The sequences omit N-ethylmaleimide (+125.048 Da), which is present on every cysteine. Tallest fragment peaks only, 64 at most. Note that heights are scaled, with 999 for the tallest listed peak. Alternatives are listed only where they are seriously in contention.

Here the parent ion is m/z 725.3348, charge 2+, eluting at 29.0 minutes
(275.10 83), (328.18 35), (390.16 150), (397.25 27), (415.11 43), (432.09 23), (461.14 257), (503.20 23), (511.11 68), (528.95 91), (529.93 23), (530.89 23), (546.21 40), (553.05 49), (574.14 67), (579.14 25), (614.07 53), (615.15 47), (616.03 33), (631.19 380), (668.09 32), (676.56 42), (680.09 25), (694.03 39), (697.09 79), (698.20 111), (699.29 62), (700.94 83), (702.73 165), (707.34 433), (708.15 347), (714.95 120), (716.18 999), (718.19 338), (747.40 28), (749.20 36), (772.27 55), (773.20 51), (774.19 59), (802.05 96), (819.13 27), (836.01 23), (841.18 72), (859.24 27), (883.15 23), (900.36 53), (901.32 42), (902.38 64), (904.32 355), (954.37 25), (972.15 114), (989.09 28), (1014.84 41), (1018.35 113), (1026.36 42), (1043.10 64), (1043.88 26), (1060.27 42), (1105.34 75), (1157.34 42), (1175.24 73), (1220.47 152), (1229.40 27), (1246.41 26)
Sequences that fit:
* QTDSNWSGLADAGK [confident]
Modified residues: none | Chemical formula: C60H92N18O24 | Calculated mass: 1448.6532 Da | Mass error: +1.3 ppm | Intensity explained: 58% | Backbone bonds with an ion: 11 of 13 | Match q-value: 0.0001 | Stretches of unproven order: Q1-T2, G13-K14
Matched peaks: 275.10: y_3; 390.16: y_4; 415.11: b_4-NH3; 432.09: b_4; 461.14: y_5; 528.95: b_5-NH3; 529.93: b_5-NH3 isotope; 546.21: b_5; 574.14: y_6; 631.19: y_7; 716.18: prec-H2O++; 718.19: y_8; 802.05: b_7-NH3; 819.13: b_7; 859.24: b_8-NH3; 904.32: y_9; 972.15: b_9-NH3; 1018.35: y_10; 1060.27: b_10; 1105.34: y_11; 1157.34: b_11-H2O; 1175.24: b_11; 1220.47: y_12; 1229.40: b_12-NH3; 1246.41: b_12

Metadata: Enzyme: trypsin. Instrument: Orbitrap Fusion Lumos (fragmentation by CID). The fragment scans are low resolution (about ±0.5 m/z).